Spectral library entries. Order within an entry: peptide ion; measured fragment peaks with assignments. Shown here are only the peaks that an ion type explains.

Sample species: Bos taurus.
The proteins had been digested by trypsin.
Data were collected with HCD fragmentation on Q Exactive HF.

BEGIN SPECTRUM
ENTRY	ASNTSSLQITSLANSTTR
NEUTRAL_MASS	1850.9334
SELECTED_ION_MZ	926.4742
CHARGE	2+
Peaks
175.12 13 = y1; 198.09 5 = int(NT-H2O)
216.10 16 = int(NT); 273.12 8 = b3
285.12 5 = int(SNT-H2O); 303.13 6 = int(SNT)
356.15 5 = b4-H2O; 374.16 13 = b4
443.18 6 = b5-H2O; 464.24 5 = y4
530.21 9 = b6-H2O; 578.28 16 = y5
643.30 10 = b7-H2O; 644.29 6 = b7-NH3
649.32 34 = y6; 762.42 20 = y7
772.35 7 = b8-NH3; 789.37 10 = b8
849.44 39 = y8; 950.49 100 = y9
1063.57 71 = y10; 1173.62 8 = y11-H2O
1174.60 12 = y11-NH3; 1191.63 82 = y11
1304.72 35 = y12; 1391.74 44 = y13
1478.78 42 = y14
END SPECTRUM
Reliability: firm

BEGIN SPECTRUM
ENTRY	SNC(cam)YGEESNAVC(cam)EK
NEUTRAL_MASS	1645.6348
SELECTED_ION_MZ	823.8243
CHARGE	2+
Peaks
129.10 25 = y1-H2O; 133.04 21 = C(cam) immonium
147.11 26 = y1; 202.08 28 = b2
258.15 11 = y2-H2O; 345.09 13 = b3-NH3
362.11 60 = b3; 436.19 64 = y3
535.25 29 = y4; 606.28 31 = y5
720.33 15 = y6; 807.37 74 = y7
936.40 37 = y8; 1065.44 19 = y9
1104.44 14 = y10-H2O; 1122.48 100 = y10
1285.53 46 = y11
END SPECTRUM
Reliability: firm

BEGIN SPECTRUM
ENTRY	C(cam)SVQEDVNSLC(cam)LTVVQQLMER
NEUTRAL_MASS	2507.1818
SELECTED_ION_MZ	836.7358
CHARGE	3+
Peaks
133.04 19 = a1; 173.13 14 = int(SL-CO)
175.12 25 = y1; 187.14 5 = int(LT-CO)
201.12 11 = int(SL); 215.14 5 = int(LT)
220.08 6 = a2; 228.13 10 = int(VQ)
230.06 5 = b2-H2O; 246.13 8 = int(LC(cam)-CO)
248.07 13 = b2; 274.12 11 = int(LC(cam))
304.16 16 = y2; 329.13 17 = b3-H2O
347.14 13 = b3; 357.16 32 = int(C(cam)LT-H2O)
375.17 7 = int(C(cam)LT); 393.70 6 = y6-H2O^2+
435.20 24 = y3; 475.19 14 = b4
548.29 21 = y4; 604.24 10 = b5
659.32 6 = y5-NH3; 676.34 31 = y5
701.26 5 = b6-H2O; 719.26 20 = b6
787.38 9 = y6-NH3; 800.32 9 = b7-H2O
804.40 65 = y6; 818.33 24 = b7
886.44 6 = y7-NH3; 903.47 100 = y7
932.38 10 = b8; 1019.41 15 = b9
1103.58 68 = y9; 1132.50 11 = b10
1216.67 30 = y10; 1376.70 34 = y11
END SPECTRUM
Reliability: firm